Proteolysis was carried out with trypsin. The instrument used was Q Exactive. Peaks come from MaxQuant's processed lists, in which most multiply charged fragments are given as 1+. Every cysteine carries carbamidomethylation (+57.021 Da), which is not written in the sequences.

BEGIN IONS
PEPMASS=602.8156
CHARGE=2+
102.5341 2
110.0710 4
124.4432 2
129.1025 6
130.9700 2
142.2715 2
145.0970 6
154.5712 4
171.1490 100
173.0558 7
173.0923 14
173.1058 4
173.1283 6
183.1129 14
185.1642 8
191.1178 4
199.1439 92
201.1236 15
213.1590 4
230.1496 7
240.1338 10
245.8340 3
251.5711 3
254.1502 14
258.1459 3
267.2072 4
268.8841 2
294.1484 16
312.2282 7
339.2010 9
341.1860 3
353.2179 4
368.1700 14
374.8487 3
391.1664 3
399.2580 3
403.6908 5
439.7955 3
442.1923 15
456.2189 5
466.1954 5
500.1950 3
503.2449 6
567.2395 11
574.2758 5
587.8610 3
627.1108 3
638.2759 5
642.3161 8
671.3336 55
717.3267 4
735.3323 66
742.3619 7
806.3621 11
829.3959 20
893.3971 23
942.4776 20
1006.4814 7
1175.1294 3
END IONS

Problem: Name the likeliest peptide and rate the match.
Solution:
#1 VVISAPATGDM[Oxidation]K 99%

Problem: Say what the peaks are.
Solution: a2+ (171.1490) | b2+ (199.1439) | y7+ (735.3323) | y7-CH4SO+ (671.3336) | y9+ (893.3971) | y2+ (294.1484) | internal IS (201.1236) | internal PATGD (442.1923) | y7++ (368.1700) | internal IS-H2O (183.1129) | internal AT (173.0923) | y5+ (567.2395) | y8+ (806.3621) | internal APA (240.1338) | internal VI-CO (185.1642) | internal GD (173.0558) | y10+ (1006.4814) | y2-CH4SO+ (230.1496) | b3+ (312.2282) | internal AT-CO (145.0970) | y1-H2O+ (129.1025) | y5-CH4SO+ (503.2449) | internal IS-CO (173.1283) | y4+ (466.1954) | y6+ (638.2759) | y8++ (403.6908) | internal VI (213.1590) | y7-H2O+ (717.3267) | y3-H2O+ (391.1664) | b4+ (399.2580)

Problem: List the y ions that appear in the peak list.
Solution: y2, y4, y5, y6, y7, y8, y9 and y10.